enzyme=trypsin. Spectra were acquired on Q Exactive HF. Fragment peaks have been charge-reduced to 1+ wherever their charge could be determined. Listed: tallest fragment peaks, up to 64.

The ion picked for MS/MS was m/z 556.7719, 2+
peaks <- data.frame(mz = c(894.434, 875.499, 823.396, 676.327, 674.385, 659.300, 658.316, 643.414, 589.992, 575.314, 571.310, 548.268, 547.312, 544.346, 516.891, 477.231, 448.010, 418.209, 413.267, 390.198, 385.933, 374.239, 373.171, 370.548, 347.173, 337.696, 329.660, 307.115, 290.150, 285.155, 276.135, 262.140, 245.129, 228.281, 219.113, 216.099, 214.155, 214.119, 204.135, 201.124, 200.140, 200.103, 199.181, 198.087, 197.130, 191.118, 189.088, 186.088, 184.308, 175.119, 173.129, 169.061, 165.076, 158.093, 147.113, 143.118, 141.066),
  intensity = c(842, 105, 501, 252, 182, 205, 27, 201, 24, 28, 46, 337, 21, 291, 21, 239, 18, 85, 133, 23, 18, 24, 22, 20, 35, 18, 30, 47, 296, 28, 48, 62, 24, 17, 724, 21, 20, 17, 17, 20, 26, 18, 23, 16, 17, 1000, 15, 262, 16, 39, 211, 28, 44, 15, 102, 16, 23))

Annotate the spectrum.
{"147.113": "y1 +K", "262.140": "y2 +D", "390.198": "y3 +Q", "477.231": "y4 +S", "548.268": "y5 +A", "676.327": "y6 +Q", "823.396": "y7 +F", "894.434": "y8 +A", "219.113": "b2 +AF", "290.150": "b3 +A", "373.171": "y3-NH3", "658.316": "y6-H2O", "659.300": "y6-NH3", "329.660": "y6-H2O++", "191.118": "a2", "198.087": "int(SQ-H2O)", "200.103": "int(QA)", "216.099": "int(SQ)", "276.135": "int(FQ)", "347.173": "int(AFQ)", "418.209": "int(AFQA)"}

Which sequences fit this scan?
AFAFQASQDK, 0.99